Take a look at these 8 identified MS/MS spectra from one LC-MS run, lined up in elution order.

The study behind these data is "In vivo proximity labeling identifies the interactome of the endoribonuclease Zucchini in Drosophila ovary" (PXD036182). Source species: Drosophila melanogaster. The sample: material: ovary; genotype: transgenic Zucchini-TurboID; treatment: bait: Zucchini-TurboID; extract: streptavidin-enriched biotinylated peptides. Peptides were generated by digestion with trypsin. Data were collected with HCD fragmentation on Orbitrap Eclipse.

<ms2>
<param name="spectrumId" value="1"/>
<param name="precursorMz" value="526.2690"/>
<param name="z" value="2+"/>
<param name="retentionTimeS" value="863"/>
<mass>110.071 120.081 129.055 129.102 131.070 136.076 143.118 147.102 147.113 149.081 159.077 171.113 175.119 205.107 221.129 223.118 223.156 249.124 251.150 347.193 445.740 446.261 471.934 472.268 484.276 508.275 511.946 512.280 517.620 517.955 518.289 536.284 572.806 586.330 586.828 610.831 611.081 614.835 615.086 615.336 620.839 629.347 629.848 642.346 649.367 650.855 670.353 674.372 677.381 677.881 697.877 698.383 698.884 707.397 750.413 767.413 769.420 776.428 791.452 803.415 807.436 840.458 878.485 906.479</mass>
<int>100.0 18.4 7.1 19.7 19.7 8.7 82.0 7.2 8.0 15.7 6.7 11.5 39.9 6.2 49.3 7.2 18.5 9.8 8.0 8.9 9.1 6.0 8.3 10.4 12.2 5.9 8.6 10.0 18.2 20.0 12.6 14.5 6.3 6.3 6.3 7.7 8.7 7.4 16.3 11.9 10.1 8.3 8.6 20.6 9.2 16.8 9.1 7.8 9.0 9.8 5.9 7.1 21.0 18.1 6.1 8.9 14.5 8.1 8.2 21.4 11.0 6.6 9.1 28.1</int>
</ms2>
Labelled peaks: {"147.113": "y1", "347.193": "y3", "446.261": "y4", "674.372": "y6", "803.415": "y7", "249.124": "b2", "129.102": "y1-H2O", "221.129": "a2", "120.081": "immonium F"}
Rank 1: TFEEVVAEK (90%)
Modifications: none
Apparently also in the isolation window: GSTGTLGNFAK [z=2] - y5 536.284, y6 649.367, y7 750.413, y8 807.436

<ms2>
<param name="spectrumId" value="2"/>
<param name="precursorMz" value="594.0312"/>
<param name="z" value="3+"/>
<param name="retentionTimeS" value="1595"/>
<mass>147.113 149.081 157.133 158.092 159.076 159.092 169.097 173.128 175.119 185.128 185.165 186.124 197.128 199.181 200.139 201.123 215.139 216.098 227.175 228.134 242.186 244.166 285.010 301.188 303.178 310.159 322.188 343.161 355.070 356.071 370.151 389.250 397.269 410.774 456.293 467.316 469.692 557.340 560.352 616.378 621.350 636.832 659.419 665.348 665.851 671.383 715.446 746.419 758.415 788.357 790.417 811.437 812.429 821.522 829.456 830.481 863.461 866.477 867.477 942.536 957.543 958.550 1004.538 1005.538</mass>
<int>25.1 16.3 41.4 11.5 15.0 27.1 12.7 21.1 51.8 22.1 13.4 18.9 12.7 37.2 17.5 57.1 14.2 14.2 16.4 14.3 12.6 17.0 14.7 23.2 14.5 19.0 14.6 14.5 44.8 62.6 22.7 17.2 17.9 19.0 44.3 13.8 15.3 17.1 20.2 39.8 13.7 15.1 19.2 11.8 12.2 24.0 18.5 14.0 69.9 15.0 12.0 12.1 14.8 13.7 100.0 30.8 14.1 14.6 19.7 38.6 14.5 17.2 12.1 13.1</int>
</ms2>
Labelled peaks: {"175.119": "y1", "456.293": "y4", "557.340": "y5", "671.383": "y6", "758.415": "y7", "829.456": "y8", "942.536": "y9", "811.437": "y8-H2O", "812.429": "y8-NH3", "149.081": "b3-NH3^2", "821.522": "b8-NH3", "410.774": "b8-H2O^2", "467.316": "b9-H2O^2", "158.092": "a2"}
Rank 1: QGKAKLVLIASNTPALR (90%)
Modifications: none
Apparently also in the isolation window: DLQNVNITLR [z=2] - y3 389.250, y5 616.378, y6 715.446, y8 957.543

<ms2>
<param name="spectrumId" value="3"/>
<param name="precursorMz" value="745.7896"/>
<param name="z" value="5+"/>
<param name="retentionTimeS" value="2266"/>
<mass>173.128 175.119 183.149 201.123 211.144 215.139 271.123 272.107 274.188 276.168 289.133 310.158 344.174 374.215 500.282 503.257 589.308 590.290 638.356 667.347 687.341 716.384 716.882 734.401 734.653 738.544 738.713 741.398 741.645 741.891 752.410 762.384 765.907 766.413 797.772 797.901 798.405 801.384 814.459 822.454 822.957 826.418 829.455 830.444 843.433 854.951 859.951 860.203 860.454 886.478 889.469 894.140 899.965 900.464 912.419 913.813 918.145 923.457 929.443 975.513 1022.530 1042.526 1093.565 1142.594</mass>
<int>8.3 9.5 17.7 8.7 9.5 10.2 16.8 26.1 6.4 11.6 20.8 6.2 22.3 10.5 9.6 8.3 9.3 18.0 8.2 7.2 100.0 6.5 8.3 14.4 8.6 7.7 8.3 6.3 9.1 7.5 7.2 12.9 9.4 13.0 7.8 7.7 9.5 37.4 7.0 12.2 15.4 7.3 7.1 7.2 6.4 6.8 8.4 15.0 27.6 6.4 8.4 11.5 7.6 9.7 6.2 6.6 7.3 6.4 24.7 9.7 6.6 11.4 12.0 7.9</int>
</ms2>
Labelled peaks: {"175.119": "y1", "374.215": "y3", "503.257": "y4", "590.290": "y5", "687.341": "y6", "344.174": "y6^2", "801.384": "y7", "1042.526": "y9", "843.433": "y15^2", "289.133": "b2", "762.384": "b13^2", "826.418": "b14^2", "975.513": "b25^3", "271.123": "b2-H2O", "272.107": "b2-NH3", "173.128": "internal LS-CO", "183.149": "internal PI-CO", "201.123": "internal LS", "211.144": "internal PI", "215.139": "internal TI", "276.168": "internal FK"}
Rank 1: C[Carbamidomethyl]KPIEGMLSHELKQFKIDGEKTIIQNPSEAQR (90%)
Modifications: carbamidomethylation on C1

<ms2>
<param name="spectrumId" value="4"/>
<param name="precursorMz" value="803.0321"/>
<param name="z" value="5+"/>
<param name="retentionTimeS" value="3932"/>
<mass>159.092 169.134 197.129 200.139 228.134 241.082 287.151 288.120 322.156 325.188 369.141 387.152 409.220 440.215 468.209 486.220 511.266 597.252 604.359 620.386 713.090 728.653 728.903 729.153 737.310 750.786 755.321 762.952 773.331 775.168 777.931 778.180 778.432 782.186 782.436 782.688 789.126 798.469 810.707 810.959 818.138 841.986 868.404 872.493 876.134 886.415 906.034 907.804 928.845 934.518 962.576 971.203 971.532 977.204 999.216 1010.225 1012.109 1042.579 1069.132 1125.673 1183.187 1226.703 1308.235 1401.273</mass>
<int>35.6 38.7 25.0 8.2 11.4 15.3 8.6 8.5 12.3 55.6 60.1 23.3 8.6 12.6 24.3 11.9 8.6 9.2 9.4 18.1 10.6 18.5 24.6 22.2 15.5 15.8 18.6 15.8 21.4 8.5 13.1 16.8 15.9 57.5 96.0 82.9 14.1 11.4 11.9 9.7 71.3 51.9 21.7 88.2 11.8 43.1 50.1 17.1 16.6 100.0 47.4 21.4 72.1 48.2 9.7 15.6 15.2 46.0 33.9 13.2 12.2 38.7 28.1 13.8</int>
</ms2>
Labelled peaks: {"620.386": "y11^2", "762.952": "y14^2", "798.469": "y15^2", "841.986": "y16^2", "906.034": "y17^2", "604.359": "y17^3", "962.576": "y18^2", "1012.109": "y19^2", "1069.132": "y20^2", "713.090": "y20^3", "1125.673": "y21^2", "750.786": "y21^3", "1183.187": "y22^2", "789.126": "y22^3", "1226.703": "y23^2", "818.138": "y23^3", "1308.235": "y24^2", "872.493": "y24^3", "1401.273": "y25^2", "934.518": "y25^3", "977.204": "y26^3", "1010.225": "y27^3", "1042.579": "y28^3", "387.152": "b3", "486.220": "b4", "773.331": "b7", "886.415": "b8", "241.082": "b2-H2O", "369.141": "b3-H2O", "468.209": "b4-H2O", "597.252": "b5-H2O", "755.321": "b7-H2O", "868.404": "b8-H2O", "169.134": "internal PV-CO", "197.129": "internal PV", "200.139": "internal KA", "228.134": "internal QV", "288.120": "internal ETG", "325.188": "internal PVQ", "511.266": "internal PVQW", "159.092": "immonium W"}
Rank 1: EEQVETGLPVQWYSDINVIKSAGVELRGLKANLAQR (99%)
Modifications: none

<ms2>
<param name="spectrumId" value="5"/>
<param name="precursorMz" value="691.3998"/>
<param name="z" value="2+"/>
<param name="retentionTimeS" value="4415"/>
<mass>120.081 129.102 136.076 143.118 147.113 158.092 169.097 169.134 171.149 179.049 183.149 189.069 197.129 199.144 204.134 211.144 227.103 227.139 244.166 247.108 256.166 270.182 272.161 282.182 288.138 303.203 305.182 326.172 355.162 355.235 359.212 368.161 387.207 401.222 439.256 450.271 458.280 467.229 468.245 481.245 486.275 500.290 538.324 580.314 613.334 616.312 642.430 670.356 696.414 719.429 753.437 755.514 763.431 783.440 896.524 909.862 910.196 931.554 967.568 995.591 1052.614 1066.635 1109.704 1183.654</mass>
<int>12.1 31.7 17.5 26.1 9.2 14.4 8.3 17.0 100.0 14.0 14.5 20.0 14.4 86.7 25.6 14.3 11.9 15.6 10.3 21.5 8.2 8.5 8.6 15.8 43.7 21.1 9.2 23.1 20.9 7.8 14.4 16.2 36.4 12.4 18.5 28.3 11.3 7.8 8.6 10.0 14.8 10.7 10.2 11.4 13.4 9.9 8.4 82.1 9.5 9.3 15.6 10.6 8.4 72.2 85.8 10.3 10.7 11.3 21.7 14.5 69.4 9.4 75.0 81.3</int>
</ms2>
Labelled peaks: {"147.113": "y1", "204.134": "y2", "303.203": "y3", "450.271": "y4", "613.334": "y5", "670.356": "y6", "783.440": "y7", "896.524": "y8", "995.591": "y9", "1052.614": "y10", "1183.654": "y11", "199.144": "b2", "387.207": "b4", "486.275": "b5", "129.102": "y1-H2O", "171.149": "a2", "359.212": "a4", "458.280": "a5", "189.069": "internal MG", "270.182": "internal GVI", "288.138": "internal VMG", "368.161": "internal GYF", "401.222": "internal MGVI", "467.229": "internal GYFV", "481.245": "internal LGYF", "120.081": "immonium F", "136.076": "immonium Y"}
Rank 1: VVMGVILGYFVGK (99%)
Modifications: none
Apparently also in the isolation window: YTAPLAIGM[Oxidation]AVTLGHLGTIR [z=3] - y6 696.414, y7 753.437, y9 967.568, y10 1066.635

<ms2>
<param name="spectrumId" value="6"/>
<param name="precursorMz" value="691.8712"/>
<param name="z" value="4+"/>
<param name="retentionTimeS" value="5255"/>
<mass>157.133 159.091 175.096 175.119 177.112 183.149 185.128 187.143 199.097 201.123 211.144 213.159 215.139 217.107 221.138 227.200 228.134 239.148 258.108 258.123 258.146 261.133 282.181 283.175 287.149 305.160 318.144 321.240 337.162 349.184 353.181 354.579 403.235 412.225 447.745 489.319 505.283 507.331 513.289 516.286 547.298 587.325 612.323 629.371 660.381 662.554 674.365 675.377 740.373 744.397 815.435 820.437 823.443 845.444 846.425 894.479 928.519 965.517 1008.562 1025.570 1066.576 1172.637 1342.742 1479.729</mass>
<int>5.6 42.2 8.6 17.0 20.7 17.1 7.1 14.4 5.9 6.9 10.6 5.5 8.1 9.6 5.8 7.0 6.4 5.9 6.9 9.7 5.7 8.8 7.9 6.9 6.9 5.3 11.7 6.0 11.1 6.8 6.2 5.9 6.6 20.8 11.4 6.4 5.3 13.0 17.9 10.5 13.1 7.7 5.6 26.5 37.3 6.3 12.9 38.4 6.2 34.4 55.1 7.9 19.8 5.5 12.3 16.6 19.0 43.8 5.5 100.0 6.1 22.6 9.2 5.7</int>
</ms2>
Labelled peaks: {"175.119": "y1", "516.286": "y4", "629.371": "y5", "744.397": "y6", "815.435": "y7", "928.519": "y8", "1025.570": "y9", "513.289": "y9^2", "1172.637": "y10", "1342.742": "y12", "337.162": "b4", "547.298": "b6", "660.381": "b7", "823.443": "b8", "412.225": "b8^2", "894.479": "b9", "447.745": "b9^2", "965.517": "b10", "1479.729": "b15", "740.373": "b15^2", "157.133": "internal IA-CO", "183.149": "internal PI-CO", "185.128": "internal IA", "211.144": "internal PI", "228.134": "internal LN", "258.108": "internal EAG", "258.123": "internal AW", "282.181": "internal API", "159.091": "immonium W"}
Rank 1: GHAAPILYAAWAEAGLFPIADLNNLR (99%)
Modifications: none

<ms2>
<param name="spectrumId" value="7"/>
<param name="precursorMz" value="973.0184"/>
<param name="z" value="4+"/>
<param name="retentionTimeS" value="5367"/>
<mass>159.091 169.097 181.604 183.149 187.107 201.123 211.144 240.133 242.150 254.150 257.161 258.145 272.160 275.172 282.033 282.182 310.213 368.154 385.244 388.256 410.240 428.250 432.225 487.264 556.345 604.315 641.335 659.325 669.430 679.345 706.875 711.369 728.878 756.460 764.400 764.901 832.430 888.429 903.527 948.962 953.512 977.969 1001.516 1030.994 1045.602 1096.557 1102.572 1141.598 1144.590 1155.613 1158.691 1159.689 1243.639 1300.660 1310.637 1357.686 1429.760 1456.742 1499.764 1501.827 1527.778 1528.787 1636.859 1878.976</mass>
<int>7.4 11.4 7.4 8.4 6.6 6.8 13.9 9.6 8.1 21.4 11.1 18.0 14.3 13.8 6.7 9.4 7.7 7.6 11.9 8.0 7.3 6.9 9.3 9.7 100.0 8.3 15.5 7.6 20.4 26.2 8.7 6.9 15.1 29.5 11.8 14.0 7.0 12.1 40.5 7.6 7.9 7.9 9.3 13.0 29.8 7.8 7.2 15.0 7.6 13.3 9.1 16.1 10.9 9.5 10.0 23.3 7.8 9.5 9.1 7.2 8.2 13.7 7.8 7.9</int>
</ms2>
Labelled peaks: {"275.172": "y2", "388.256": "y3", "556.345": "y5", "669.430": "y6", "756.460": "y7", "903.527": "y8", "1045.602": "y10", "1158.691": "y11", "641.335": "b5", "1096.557": "b10", "1243.639": "b11", "1300.660": "b12", "1357.686": "b13", "679.345": "b13^2", "1456.742": "b14", "728.878": "b14^2", "1527.778": "b15", "764.400": "b15^2", "257.161": "y2-H2O", "258.145": "y2-NH3", "201.123": "a2", "169.097": "internal PA", "183.149": "internal LP-CO", "211.144": "internal LP", "242.150": "internal IQ", "282.182": "internal LPA", "410.240": "internal PAIQ", "764.901": "b15^2 isotope", "1528.787": "b15 isotope"}
Rank 1: VEQQRPTLSGFGGVASEGC[Carbamidomethyl]VLLTSSGLLAAFSLPAIQK (90%)
Modifications: carbamidomethylation on C19

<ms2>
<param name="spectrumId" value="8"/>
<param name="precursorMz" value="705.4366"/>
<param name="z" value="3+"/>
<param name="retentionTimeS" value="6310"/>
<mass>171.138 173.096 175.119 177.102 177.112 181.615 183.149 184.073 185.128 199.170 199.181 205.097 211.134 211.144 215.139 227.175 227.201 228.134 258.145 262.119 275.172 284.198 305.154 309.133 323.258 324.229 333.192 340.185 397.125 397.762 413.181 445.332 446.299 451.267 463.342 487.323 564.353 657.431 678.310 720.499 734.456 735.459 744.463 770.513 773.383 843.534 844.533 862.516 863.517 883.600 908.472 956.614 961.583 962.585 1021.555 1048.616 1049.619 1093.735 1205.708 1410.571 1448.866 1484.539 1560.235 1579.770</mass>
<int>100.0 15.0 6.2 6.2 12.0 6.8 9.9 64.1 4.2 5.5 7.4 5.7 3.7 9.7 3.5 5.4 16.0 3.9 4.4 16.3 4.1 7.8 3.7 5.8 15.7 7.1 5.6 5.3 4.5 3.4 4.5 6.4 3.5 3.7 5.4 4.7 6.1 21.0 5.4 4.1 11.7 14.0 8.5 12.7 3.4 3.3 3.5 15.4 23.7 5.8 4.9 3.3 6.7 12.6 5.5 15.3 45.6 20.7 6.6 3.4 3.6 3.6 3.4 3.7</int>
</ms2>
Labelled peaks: {"275.172": "y2", "487.323": "y4", "657.431": "y6", "770.513": "y7", "883.600": "y8", "1093.735": "y10", "185.128": "b2", "908.472": "b9", "1021.555": "b10", "258.145": "y2-NH3", "678.310": "b7-H2O"}
Rank 1: IASYSSSLVLPLLLGLLVQK (90%)
Modifications: none
Apparently also in the isolation window: GFGVSVQGIIIYR [z=2] - y1 175.119, b2 205.097, b3 262.119, y3 451.267, y4 564.353, y6 734.456, y7 862.516, y8 961.583, y9 1048.616